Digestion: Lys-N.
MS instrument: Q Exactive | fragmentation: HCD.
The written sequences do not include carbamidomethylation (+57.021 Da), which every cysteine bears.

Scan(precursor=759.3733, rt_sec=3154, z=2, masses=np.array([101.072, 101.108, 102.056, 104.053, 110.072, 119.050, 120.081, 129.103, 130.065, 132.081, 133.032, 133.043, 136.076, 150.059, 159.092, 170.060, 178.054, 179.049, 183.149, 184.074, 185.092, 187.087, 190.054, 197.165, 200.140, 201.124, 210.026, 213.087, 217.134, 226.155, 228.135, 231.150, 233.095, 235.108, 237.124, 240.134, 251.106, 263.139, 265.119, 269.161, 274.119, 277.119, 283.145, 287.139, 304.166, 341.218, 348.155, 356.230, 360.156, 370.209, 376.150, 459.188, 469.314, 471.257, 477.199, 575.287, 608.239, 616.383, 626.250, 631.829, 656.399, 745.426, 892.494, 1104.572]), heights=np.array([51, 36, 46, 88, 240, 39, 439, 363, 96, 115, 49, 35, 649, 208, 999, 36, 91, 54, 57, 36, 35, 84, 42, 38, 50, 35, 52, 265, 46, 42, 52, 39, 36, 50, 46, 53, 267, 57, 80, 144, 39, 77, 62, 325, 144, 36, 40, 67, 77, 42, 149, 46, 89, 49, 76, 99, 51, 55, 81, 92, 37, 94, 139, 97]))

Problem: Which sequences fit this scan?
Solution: KQVIFEFPDYTM - 0.99

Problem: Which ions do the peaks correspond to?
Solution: 101.072 (Imm-Q) | 101.108 (a1) | 102.056 (Imm-E) | 104.053 (Imm-M) | 120.081 (Imm-F) | 136.076 (Imm-Y) | 150.059 (y1) | 233.095 (y2-H2O) | 240.134 (b2-NH3) | 251.106 (y2) | 341.218 (int(QVI)) | 356.230 (b3) | 360.156 (int(FPD)) | 376.150 (int(PDY)) | 469.314 (b4) | 477.199 (int(PDYT)) | 608.239 (y5-H2O) | 616.383 (b5) | 626.250 (y5) | 745.426 (b6) | 892.494 (b7) | 1104.572 (b9)

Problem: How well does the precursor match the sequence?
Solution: Calculated m/z 759.3709 implies an error of +3.2 ppm.

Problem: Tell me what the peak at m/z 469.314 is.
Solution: Ion b4 is the peak at m/z 469.314: the first 4 residues (KQVI), charge 1+.

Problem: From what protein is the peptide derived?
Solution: 40S ribosomal protein S7 (BOX15_Mlig026494g2, A0A267H1R3), residues 203 to 214 (not unique: other genes encoding it, 3).